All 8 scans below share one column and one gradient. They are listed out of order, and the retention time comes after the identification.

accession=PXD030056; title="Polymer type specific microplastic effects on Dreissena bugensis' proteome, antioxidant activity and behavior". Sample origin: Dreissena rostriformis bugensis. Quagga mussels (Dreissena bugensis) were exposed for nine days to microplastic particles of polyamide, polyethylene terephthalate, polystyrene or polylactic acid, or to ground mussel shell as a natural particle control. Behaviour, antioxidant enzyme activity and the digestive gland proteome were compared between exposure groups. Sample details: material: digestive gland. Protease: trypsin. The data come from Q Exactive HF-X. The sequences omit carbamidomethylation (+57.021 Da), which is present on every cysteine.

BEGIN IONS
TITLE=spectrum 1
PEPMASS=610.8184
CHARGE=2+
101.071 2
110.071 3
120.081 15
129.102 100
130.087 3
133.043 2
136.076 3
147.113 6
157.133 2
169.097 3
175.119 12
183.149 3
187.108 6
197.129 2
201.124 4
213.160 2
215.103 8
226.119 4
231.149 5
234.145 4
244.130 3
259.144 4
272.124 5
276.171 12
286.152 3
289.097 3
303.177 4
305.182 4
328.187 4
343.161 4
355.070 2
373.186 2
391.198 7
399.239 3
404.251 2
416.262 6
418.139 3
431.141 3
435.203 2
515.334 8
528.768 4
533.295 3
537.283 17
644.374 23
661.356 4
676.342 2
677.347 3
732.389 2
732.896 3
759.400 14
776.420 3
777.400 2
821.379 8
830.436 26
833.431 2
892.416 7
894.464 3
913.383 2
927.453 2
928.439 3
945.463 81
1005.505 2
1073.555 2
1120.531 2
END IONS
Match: FKDADEVLQR [99%]
Annotation:
mz,ion
945.463,y8
830.436,y7
644.374,y5
537.283,y9²⁺
120.081,immonium F
759.400,y6
175.119,y1
276.171,b2
515.334,y4
391.198,b3
416.262,y3
303.177,y2
259.144,b2-NH3
528.768,y9-NH3²⁺
928.439,y8-NH3
286.152,y2-NH3
244.130,internal KD
399.239,y3-NH3
431.141,internal DADE
1073.555,y9
213.160,internal VL
101.071,immonium Q
373.186,b3-H2O
927.453,y8-H2O
Retention time: 54.4 min

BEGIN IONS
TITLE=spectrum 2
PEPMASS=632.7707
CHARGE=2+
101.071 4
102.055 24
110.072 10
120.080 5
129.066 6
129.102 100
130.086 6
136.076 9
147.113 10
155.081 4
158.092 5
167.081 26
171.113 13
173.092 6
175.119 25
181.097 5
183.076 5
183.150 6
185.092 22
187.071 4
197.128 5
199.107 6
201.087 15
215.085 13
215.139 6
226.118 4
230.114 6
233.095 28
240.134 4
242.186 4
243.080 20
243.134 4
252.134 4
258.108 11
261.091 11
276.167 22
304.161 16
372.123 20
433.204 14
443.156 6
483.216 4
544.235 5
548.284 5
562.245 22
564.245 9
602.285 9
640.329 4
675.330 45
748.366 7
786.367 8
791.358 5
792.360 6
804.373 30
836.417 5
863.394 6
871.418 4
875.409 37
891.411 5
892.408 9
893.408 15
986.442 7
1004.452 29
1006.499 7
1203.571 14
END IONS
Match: EMEAELEEER [99%]
Annotation:
mz,ion
675.330,y5
875.409,y7
804.373,y6
1004.452,y8
233.095,a2
175.119,y1
102.055,a1
562.245,y4
243.080,b2-H2O
372.123,b3-H2O
304.161,y2
201.087,internal EA
433.204,y3
261.091,b2
786.367,y6-H2O
986.442,y8-H2O
173.092,internal EA-CO
443.156,b4-H2O
215.139,internal EL-CO
544.235,y4-H2O
158.092,y1-NH3
183.076,internal EA-H2O
243.134,internal EL
Retention time: 60.0 min

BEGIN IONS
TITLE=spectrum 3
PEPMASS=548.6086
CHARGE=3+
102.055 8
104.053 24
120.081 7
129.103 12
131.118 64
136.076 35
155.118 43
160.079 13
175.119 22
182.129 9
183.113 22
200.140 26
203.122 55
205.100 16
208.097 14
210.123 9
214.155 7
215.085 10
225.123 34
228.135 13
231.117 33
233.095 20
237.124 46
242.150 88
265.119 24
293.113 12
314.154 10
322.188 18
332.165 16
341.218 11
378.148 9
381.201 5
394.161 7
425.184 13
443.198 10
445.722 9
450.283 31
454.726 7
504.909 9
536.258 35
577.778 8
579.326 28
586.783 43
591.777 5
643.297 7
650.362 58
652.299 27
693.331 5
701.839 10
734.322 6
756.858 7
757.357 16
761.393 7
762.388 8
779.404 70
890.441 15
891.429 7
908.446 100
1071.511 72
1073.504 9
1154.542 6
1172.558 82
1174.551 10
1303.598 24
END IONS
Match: IQVMTYEEAEKFR [99%]
Annotation:
mz,ion
908.446,y7
242.150,b2
1172.558,y9
1071.511,y8
779.404,y6
650.362,y5
203.122,internal VM-CO
237.124,internal TY-CO
586.783,y9²⁺
136.076,immonium Y
536.258,y8²⁺
225.123,b2-NH3
231.117,internal VM
450.283,y3
579.326,y4
652.299,y10²⁺
200.140,internal QV-CO
265.119,internal TY
104.053,immonium M
1303.598,y10
175.119,y1
233.095,internal MT
322.188,y2
205.100,internal MT-CO
332.165,internal VMT
757.357,y12-NH3²⁺
890.441,y7-H2O
228.135,internal QV
293.113,internal YE
341.218,b3
215.085,internal MT-H2O
701.839,y11²⁺
314.154,internal VMT-H2O
445.722,y7-H2O²⁺
102.055,immonium E
577.778,y9-H2O²⁺
643.297,y10-H2O²⁺
761.393,y6-H2O
120.081,immonium F
891.429,y7-NH3
756.858,y12-H2O²⁺
214.155,a2
394.161,internal TYE
454.726,y7²⁺
1154.542,y9-H2O
381.201,y6-H2O²⁺
Retention time: 81.8 min

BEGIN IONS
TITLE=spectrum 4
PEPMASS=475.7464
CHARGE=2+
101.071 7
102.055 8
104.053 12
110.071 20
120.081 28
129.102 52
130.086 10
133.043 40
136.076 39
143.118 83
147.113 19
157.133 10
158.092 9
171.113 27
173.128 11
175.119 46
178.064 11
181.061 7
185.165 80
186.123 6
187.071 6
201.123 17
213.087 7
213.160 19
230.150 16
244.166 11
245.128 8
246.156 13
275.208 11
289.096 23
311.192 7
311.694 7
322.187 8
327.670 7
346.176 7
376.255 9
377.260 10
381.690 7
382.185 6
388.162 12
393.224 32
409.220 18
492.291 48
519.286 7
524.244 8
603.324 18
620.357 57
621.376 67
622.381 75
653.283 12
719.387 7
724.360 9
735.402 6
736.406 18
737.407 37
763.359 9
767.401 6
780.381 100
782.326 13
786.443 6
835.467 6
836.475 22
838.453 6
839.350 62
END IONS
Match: AVCQVFAR [99%]
Annotation:
mz,ion
780.381,y6
143.118,a2
620.357,y5
492.291,y4
175.119,y1
133.043,immonium C(cam)
393.224,y3
120.081,immonium F
171.113,b2
603.324,y5-NH3
246.156,y2
388.162,internal VCQ
158.092,y1-NH3
763.359,y6-NH3
101.071,immonium Q
382.185,y6-NH3²⁺
Retention time: 55.2 min

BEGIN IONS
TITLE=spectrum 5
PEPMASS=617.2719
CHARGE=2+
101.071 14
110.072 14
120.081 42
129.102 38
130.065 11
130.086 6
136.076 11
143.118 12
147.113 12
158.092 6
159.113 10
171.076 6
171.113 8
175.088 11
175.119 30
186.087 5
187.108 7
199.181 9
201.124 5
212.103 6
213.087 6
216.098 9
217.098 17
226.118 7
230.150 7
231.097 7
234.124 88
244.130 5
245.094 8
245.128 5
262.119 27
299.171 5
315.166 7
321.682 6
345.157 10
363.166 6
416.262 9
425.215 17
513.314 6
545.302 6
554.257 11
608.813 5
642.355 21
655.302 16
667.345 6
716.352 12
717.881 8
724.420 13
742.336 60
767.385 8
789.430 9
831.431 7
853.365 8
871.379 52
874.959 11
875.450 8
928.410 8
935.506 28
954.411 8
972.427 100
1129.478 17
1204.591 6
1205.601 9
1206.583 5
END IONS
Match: NFTESTESYR [99%]
Annotation:
mz,ion
972.427,y8
234.124,a2
742.336,y6
871.379,y7
120.081,immonium F
175.119,y1
262.119,b2
425.215,y3
655.302,y5
136.076,immonium Y
554.257,y4
345.157,b3-H2O
954.411,y8-H2O
245.094,b2-NH3
853.365,y7-H2O
231.097,internal TE
363.166,b3
158.092,y1-NH3
213.087,internal TE-H2O
Retention time: 51.7 min

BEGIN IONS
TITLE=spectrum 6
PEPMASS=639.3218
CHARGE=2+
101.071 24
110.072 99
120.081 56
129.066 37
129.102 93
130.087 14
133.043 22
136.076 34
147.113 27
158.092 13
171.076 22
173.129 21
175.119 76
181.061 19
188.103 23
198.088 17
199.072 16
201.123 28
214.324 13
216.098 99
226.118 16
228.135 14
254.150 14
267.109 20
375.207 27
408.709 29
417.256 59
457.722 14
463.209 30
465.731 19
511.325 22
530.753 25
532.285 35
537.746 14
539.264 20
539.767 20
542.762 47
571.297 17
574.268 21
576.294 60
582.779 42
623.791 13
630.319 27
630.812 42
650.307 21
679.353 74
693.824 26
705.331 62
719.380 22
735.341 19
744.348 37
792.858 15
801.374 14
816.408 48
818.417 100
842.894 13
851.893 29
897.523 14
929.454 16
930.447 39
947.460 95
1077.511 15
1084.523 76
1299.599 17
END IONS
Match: LSFNHFDKNR [99%]
Annotation:
mz,ion
110.072,immonium H
175.119,y1
679.353,y5
417.256,y3
120.081,immonium F
816.408,y6
630.812,p-NH3²⁺
582.779,y9²⁺
930.447,y7
532.285,y4
408.709,y6²⁺
201.123,b2
630.319,p-H2O²⁺
530.753,y8-NH3²⁺
173.129,a2
574.268,y9-NH3²⁺
539.767,y8²⁺ iso1
539.264,y8²⁺
465.731,y7²⁺
1077.511,y8
158.092,y1-NH3
Retention time: 44.5 min

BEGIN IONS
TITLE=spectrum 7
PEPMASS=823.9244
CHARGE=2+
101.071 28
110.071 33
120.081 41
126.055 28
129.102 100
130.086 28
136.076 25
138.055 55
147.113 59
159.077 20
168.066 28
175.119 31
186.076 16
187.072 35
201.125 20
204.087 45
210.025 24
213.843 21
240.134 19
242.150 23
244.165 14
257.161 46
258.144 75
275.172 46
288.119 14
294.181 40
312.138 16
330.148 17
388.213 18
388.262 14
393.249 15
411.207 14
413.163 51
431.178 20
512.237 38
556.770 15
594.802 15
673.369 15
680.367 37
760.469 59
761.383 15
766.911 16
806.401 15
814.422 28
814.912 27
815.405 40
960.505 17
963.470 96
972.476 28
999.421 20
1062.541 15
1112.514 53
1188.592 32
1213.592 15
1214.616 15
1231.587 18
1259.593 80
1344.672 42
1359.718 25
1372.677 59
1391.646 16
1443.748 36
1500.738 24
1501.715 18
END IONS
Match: DATPAEREELFIQK [99%]
Annotation:
mz,ion
129.102,y1-H2O
1259.593,b11
258.144,y2-NH3
147.113,y1
1372.677,b12
1112.514,b10
257.161,y2-H2O
275.172,y2
120.081,immonium F
815.405,p-NH3²⁺
680.367,y11²⁺
1443.748,y12-NH3
187.072,b2
130.086,y1-NH3
101.071,immonium Q
814.912,p-H2O²⁺
1359.718,y11
1500.738,b13
159.077,a2
556.770,b10²⁺
388.262,y3
288.119,b3
Retention time: 73.8 min

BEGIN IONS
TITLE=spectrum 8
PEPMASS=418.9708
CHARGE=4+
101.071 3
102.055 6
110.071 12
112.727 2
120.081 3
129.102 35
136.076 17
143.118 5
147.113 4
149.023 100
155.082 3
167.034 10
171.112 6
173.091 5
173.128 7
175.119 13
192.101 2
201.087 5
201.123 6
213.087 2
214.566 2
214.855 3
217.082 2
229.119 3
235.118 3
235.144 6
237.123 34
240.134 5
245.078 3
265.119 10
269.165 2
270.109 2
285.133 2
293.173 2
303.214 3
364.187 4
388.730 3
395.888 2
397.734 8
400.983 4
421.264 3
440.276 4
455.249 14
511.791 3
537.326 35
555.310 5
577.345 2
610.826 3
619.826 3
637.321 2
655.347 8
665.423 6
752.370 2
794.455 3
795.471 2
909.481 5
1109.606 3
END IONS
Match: TYVAESLDEKPHKR [99%]
Annotation:
mz,ion
537.326,y4
237.123,a2
136.076,immonium Y
455.249,y7²⁺
175.119,y1
110.071,immonium H
265.119,b2
397.734,y6²⁺
655.347,y11²⁺
173.128,internal SL-CO
201.123,internal SL
665.423,y5
102.055,immonium E
171.112,internal VA
909.481,y7
143.118,internal VA-CO
555.310,y9²⁺
173.091,internal AE-CO
201.087,internal AE
440.276,y3
364.187,b3
511.791,y8²⁺
388.730,y6-H2O²⁺
235.118,internal PH
303.214,y2
619.826,y10²⁺
794.455,y6
610.826,y10-H2O²⁺
229.119,internal LD
245.078,internal DE
1109.606,y9
269.165,y4²⁺
217.082,internal ES
Retention time: 31.5 min